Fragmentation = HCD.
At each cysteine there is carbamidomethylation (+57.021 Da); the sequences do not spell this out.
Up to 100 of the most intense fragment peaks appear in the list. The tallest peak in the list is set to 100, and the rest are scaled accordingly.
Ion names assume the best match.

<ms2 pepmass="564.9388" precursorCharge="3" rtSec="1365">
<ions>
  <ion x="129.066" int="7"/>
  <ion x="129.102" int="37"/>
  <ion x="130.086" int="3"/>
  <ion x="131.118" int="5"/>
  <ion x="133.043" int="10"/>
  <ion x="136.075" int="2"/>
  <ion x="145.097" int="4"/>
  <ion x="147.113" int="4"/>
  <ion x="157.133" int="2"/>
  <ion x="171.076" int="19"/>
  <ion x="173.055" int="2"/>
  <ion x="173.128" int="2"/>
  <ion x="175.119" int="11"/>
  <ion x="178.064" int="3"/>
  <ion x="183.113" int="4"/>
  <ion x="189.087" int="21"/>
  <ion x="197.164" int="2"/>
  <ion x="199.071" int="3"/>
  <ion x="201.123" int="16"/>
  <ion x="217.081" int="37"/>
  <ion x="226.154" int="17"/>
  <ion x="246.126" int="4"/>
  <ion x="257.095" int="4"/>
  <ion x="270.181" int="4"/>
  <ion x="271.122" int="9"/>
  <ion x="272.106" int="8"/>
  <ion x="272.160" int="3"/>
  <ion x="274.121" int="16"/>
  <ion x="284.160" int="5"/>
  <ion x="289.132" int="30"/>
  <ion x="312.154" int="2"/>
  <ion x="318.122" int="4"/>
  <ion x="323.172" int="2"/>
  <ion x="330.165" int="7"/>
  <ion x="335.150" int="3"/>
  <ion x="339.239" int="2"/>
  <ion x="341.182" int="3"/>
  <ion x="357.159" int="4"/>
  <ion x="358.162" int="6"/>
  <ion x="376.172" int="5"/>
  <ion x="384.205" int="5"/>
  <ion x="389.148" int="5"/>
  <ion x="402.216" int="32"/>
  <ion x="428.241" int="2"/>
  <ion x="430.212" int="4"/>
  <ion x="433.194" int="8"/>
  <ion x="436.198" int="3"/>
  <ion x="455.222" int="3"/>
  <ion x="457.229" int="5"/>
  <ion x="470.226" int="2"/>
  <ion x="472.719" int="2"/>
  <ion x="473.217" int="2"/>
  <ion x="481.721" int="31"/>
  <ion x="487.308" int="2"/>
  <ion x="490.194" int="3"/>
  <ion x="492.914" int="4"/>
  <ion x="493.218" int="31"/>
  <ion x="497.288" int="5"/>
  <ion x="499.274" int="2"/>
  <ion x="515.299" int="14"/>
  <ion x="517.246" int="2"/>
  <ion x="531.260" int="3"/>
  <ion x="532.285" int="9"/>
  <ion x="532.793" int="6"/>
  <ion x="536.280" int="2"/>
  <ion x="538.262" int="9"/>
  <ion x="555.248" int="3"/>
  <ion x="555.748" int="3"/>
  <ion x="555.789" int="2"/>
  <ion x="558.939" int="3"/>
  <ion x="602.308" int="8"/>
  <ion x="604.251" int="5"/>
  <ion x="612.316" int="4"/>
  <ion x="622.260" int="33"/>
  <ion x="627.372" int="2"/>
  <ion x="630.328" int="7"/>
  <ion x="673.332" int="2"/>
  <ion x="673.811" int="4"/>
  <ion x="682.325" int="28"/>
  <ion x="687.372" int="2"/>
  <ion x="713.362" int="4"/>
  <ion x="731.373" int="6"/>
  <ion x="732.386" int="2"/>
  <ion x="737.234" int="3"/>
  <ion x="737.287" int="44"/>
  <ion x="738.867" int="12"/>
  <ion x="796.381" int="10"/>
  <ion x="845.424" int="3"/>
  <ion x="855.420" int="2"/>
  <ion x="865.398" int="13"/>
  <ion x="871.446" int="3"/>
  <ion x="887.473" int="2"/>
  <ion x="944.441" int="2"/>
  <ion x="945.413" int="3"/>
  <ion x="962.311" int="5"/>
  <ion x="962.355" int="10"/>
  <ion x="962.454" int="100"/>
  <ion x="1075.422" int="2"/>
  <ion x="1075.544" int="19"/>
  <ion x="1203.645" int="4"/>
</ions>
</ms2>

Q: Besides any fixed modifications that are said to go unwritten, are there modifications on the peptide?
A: No, there is none to report.

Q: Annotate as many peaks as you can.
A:
m/z 175.119: y1 +R
m/z 335.150: y2 +C
m/z 436.198: y3 +T
m/z 493.218: y4 +G
m/z 622.260: y5 +E
m/z 737.287: y6 +D
m/z 433.194: y7(2+) +K
m/z 481.721: y8(2+) +P
m/z 538.262: y9(2+) +L
m/z 602.308: y10(2+) +K
m/z 682.325: y11(2+) +C
m/z 455.222: y11(3+)
m/z 738.867: y12(2+) +I
m/z 492.914: y12(3+)
m/z 796.381: y13(2+) +D
m/z 531.260: y13(3+)
m/z 217.081: b2 +TD
m/z 330.165: b3 +I
m/z 490.194: b4 +C
m/z 731.373: b6 +KL
m/z 536.280: b9(2+) +PKD
m/z 318.122: y2-NH3
m/z 604.251: y5-H2O
m/z 945.413: y8-NH3
m/z 472.719: y8-H2O(2+)
m/z 673.811: y11-NH3(2+)
m/z 199.071: b2-H2O
m/z 312.154: b3-H2O
m/z 713.362: b6-H2O
m/z 189.087: a2
m/z 558.939: precursor-H2O(3+)
m/z 226.154: internal PK
m/z 246.126: internal IC-CO
m/z 274.121: internal IC
m/z 289.132: internal CK
m/z 339.239: internal KLP
m/z 341.182: internal PKD
m/z 389.148: internal DIC
m/z 402.216: internal ICK
m/z 470.226: internal PKDE
m/z 515.299: internal ICKL
m/z 517.246: internal DICK
m/z 133.043: imm. C(cam)
m/z 473.217: y8-H2O(2+) iso1

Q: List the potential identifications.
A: TDICKLPKDEGTCR [99%]